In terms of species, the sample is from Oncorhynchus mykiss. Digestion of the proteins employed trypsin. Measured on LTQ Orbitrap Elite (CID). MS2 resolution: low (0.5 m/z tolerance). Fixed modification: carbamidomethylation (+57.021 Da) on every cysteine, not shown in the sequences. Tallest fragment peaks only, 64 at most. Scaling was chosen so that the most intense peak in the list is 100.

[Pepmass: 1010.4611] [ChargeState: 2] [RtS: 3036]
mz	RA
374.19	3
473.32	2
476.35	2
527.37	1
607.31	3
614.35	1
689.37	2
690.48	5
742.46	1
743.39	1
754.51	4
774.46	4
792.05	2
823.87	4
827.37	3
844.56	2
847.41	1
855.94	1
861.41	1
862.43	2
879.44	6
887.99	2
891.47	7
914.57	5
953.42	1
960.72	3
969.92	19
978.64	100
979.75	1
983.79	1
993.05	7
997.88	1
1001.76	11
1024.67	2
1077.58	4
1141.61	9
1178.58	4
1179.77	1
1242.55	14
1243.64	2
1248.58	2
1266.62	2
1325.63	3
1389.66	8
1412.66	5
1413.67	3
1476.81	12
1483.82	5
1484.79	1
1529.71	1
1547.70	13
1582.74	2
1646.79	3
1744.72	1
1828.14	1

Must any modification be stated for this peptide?
Yes, this peptide has oxidation on M12.

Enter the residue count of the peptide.
Its length is 17 residues.

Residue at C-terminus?
It is arginine (R).

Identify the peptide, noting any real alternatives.
NMQVASFTYSHM[Oxidation]MSLTR [strong, 95%]; alternatively NMQVASFTYSHMM[Oxidation]SLTR [very weak, 5%]

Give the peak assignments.
374.19 -> b3; 473.32 -> b4; 476.35 -> y4; 607.31 -> y5; 614.35 -> b6-NH3; 754.51 -> y6; 774.46 -> y13(2+); 823.87 -> y14(2+); 861.41 -> b8-H2O; 862.43 -> b8-NH3; 879.44 -> b8; 887.99 -> y15(2+); 891.47 -> y7; 978.64 -> y8; 979.75 -> y8 isotope; 1001.76 -> p-H2O(2+); 1141.61 -> y9; 1242.55 -> y10; 1243.64 -> y10 isotope; 1248.58 -> b11-H2O; 1266.62 -> b11; 1389.66 -> y11; 1413.67 -> b12; 1476.81 -> y12; 1529.71 -> y13-H2O; 1547.70 -> y13; 1646.79 -> y14

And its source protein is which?
Vitellogenin (vtg1, Q92093), residues 580 to 596 (not unique: other genes encoding it, 33).

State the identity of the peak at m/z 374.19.
m/z 374.19, ion b3, the first 3 residues (NMQ), charge 1+.